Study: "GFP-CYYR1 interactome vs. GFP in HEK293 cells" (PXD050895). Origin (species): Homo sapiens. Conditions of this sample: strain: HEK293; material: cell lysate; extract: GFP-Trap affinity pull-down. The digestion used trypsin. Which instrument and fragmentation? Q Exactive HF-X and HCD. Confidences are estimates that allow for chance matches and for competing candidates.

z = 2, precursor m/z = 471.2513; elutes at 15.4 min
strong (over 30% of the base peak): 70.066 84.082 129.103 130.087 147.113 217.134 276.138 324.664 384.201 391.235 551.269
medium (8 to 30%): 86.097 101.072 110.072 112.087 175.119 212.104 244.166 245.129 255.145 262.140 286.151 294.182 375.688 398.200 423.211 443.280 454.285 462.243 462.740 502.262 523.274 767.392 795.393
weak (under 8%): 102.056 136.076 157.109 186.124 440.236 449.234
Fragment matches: 147.11 [y1] | 294.18 [y2] | 391.24 [y3] | 286.15 [b2] | 423.21 [b3] | 551.27 [b4] | 276.14 [b4(2+)] | 324.66 [b5(2+)] | 795.39 [b6] | 398.20 [b6(2+)] | 129.10 [y1-18] | 130.09 [y1-17] | 502.26 [y4-17] | 523.27 [a4] | 767.39 [a6] | 462.24 [p-18(2+)] | 462.74 [p-17(2+)] | 217.13 [int(PF-28)] | 245.13 [int(PF)] | 70.07 [P immonium] | 84.08 [K-17 immonium] | 101.07 [Q immonium] | 102.06 [E immonium] | 110.07 [H immonium] | 112.09 [R-17 immonium]
Top candidate: REHQPFK
Estimated probability: 99%
Mods: none
Calculated monoisotopic mass: 940.4879 Da
Precursor error: +0.2 ppm
Explained intensity: 80%
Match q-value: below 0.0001
Taxon: Homo sapiens
Neutral mass: 940.488 Da
Order not fixed by the main ion series: R1-E2